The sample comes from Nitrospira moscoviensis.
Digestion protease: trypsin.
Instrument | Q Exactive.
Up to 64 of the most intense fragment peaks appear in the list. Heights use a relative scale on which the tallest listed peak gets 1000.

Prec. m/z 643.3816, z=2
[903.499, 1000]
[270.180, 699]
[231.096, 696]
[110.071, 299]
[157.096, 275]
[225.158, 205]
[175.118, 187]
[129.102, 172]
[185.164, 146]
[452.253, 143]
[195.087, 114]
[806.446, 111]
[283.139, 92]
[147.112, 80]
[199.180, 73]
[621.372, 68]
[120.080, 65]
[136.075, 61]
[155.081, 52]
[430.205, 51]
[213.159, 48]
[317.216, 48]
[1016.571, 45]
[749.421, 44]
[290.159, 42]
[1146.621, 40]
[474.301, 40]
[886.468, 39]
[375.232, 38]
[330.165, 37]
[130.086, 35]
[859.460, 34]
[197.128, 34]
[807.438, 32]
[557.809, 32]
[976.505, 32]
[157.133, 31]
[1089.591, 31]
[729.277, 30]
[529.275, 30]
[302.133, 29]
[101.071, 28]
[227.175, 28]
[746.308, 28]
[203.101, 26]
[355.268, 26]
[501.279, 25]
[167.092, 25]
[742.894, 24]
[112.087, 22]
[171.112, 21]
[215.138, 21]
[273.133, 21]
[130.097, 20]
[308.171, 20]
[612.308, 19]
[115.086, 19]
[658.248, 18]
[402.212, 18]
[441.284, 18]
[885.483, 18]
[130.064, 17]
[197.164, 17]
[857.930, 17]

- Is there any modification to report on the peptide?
  Modifications to report: none.

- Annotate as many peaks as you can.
  175.118 = y1 +R | 375.232 = y3 +TV | 474.301 = y4 +V | 621.372 = y5 +F | 749.421 = y6 +Q | 806.446 = y7 +G | 903.499 = y8 +P | 452.253 = y8++ | 157.096 = b2 +GV | 270.180 = b3 +L | 885.483 = y8-H2O | 886.468 = y8-NH3 | 129.102 = a2 | 155.081 = int(PG) | 185.164 = int(VL-CO) | 199.180 = int(LL-CO) | 213.159 = int(VL) | 227.175 = int(LL) | 283.139 = int(PGQ) | 430.205 = int(PGQF) | 529.275 = int(PGQFV) | 101.071 = Imm-Q | 112.087 = Imm-R-NH3 | 120.080 = Imm-F

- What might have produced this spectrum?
    GVLLPGQFVTVR	0.99